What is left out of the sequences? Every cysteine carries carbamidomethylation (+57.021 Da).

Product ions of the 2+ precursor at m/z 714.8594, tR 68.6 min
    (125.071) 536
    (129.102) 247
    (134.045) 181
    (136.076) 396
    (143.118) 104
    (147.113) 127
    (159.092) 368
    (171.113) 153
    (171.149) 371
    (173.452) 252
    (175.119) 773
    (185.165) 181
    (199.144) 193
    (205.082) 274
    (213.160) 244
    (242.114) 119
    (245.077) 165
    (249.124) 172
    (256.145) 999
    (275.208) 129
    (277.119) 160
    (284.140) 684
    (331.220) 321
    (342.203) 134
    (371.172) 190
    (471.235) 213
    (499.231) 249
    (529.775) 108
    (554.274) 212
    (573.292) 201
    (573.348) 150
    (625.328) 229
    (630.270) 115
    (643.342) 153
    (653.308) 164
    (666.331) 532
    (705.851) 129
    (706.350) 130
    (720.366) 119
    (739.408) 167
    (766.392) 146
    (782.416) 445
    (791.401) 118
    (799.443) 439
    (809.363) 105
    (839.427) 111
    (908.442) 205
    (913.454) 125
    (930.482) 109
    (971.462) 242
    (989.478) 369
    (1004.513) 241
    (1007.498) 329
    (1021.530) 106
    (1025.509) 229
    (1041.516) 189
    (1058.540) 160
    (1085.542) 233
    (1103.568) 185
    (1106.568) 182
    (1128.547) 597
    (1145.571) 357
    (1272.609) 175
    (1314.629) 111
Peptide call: PWSGAMPEIERR, 0.99
Modified residues: none | Chemical formula: C62H97N19O18S | Precursor error: +4.4 ppm | Cleavages seen: 8 of 11 | From protein: R-phenyllactate dehydratase, medium subunit (fldB, D5RC20) | Protein positions: 360-371 | Observed mass: 1427.704 Da | Stretches of unproven order: G4-A5, P7-E8, I9-E10
Peak labels:
    (125.071) 536 [n/a]
    (129.102) 247 [n/a]
    (134.045) 181 [n/a]
    (136.076) 396 [n/a]
    (143.118) 104 [n/a]
    (147.113) 127 [n/a]
    (159.092) 368 [imm. W]
    (171.113) 153 [n/a]
    (171.149) 371 [n/a]
    (173.452) 252 [n/a]
    (175.119) 773 [y1]
    (185.165) 181 [n/a]
    (199.144) 193 [n/a]
    (205.082) 274 [n/a]
    (213.160) 244 [n/a]
    (242.114) 119 [n/a]
    (245.077) 165 [n/a]
    (249.124) 172 [n/a]
    (256.145) 999 [a2]
    (275.208) 129 [n/a]
    (277.119) 160 [n/a]
    (284.140) 684 [b2]
    (331.220) 321 [y2]
    (342.203) 134 [n/a]
    (371.172) 190 [b3]
    (471.235) 213 [a5]
    (499.231) 249 [b5]
    (529.775) 108 [y9^2+]
    (554.274) 212 [n/a]
    (573.292) 201 [y10^2+]
    (573.348) 150 [y4]
    (625.328) 229 [internal PEIER]
    (630.270) 115 [b6]
    (643.342) 153 [n/a]
    (653.308) 164 [n/a]
    (666.331) 532 [y11^2+]
    (705.851) 129 [precursor-H2O^2+]
    (706.350) 130 [precursor-NH3^2+]
    (720.366) 119 [n/a]
    (739.408) 167 [n/a]
    (766.392) 146 [n/a]
    (782.416) 445 [y6-NH3]
    (791.401) 118 [n/a]
    (799.443) 439 [y6]
    (809.363) 105 [n/a]
    (839.427) 111 [n/a]
    (908.442) 205 [n/a]
    (913.454) 125 [y7-NH3]
    (930.482) 109 [y7]
    (971.462) 242 [n/a]
    (989.478) 369 [n/a]
    (1004.513) 241 [n/a]
    (1007.498) 329 [n/a]
    (1021.530) 106 [n/a]
    (1025.509) 229 [n/a]
    (1041.516) 189 [y9-NH3]
    (1058.540) 160 [y9]
    (1085.542) 233 [n/a]
    (1103.568) 185 [n/a]
    (1106.568) 182 [n/a]
    (1128.547) 597 [y10-NH3]
    (1145.571) 357 [y10]
    (1272.609) 175 [n/a]
    (1314.629) 111 [y11-NH3]

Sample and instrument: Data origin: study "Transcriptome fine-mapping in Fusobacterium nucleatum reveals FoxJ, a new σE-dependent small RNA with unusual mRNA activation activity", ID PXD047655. Taxonomy: Fusobacterium nucleatum subsp. nucleatum ATCC 23726. Experimental condition: strain: ATCC 23726; material: cells; genome: NZ_CP028109.1. enzyme=trypsin. For these measurements the instrument was Orbitrap Fusion and fragmentation was done by HCD.